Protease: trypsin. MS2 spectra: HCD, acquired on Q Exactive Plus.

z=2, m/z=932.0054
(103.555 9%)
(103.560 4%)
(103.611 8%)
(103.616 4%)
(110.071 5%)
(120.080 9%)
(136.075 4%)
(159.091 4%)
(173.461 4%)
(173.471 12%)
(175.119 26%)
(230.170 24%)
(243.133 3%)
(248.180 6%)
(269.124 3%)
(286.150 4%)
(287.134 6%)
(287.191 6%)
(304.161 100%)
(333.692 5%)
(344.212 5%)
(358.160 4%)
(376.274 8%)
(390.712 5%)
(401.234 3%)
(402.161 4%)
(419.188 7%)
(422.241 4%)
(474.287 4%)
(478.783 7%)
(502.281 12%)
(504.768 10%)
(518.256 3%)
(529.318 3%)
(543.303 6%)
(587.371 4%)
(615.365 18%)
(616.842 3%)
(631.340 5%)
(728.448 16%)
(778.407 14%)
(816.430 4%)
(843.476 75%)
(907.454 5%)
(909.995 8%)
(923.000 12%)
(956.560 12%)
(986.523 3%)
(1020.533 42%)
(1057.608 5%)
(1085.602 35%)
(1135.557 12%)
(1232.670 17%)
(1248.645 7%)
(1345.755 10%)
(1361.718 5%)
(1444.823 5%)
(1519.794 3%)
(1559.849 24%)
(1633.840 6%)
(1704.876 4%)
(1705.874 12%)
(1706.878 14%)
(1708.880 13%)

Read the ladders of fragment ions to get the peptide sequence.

The neutral mass of the precursor (m/z 932.0054, 2+) is 1861.996 Da.

y series from the C-terminal end, starting value H2O + H+ (19.018):
y1 175.119: +156.101 = R
y2 304.161: +129.042 = E
y3 419.188: +115.027 = D
y4 518.256: +99.068 = V
y5 631.340: +113.084 = L/I
y6 778.407: +147.067 = F
y7 907.454: +129.047 = E
y8 1020.533: +113.079 = L/I
y9 1135.557: +115.024 = D
y10 1248.645: +113.088 = L/I
y11 1361.718: +113.073 = L/I
y13 1519.794: +158.076 = maybe A + S, or G + T; order not shown
Delta (MH+ - last y): 343.21 = tentatively N, or G + G, after taking off the terminal +229.16

Here is the b series, read from the N-terminus and starting from a proton (1.007):
b1 287.191: +286.184 = G with the terminal +229.16
b2 344.212: +57.021 = G
b3 401.234: +57.022 = G
b4 502.281: +101.047 = T
b5 615.365: +113.084 = L/I
b6 728.448: +113.083 = L/I
b7 843.476: +115.028 = D
b8 956.560: +113.084 = L/I
b9 1085.602: +129.042 = E
b10 1232.670: +147.068 = F
b11 1345.755: +113.085 = L/I
b12 1444.823: +99.068 = V
b13 1559.849: +115.026 = D
Step from the last b ion to MH+ less water: 285.14 = maybe E + R, or V + W; order not shown

Sequence matched: (tmt)-GGGTLLDLEFLVDER (theoretical mass 1861.999 Da). The masses do not tell L from I, so that choice is not read from the ladders.

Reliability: 0.99
Ions assigned: 120.080: imm F; 175.119: y(1); 230.170: cleaved tag; 243.133: int LE; 286.150: y(2)-H2O; 287.134: y(2)-NH3; 287.191: b(1); 304.161: y(2); 344.212: b(2); 358.160: int DLE; 401.234: b(3); 402.161: y(3)-NH3; 419.188: y(3); 474.287: a(4); 502.281: b(4); 518.256: y(4); 587.371: a(5); 615.365: b(5); 631.340: y(5); 728.448: b(6); 778.407: y(6); 843.476: b(7); 907.454: y(7); 923.000: precursor-H2O++; 956.560: b(8); 1020.533: y(8); 1057.608: a(9); 1085.602: b(9); 1135.557: y(9); 1232.670: b(10); 1248.645: y(10); 1345.755: b(11); 1361.718: y(11); 1444.823: b(12); 1519.794: y(13); 1559.849: b(13)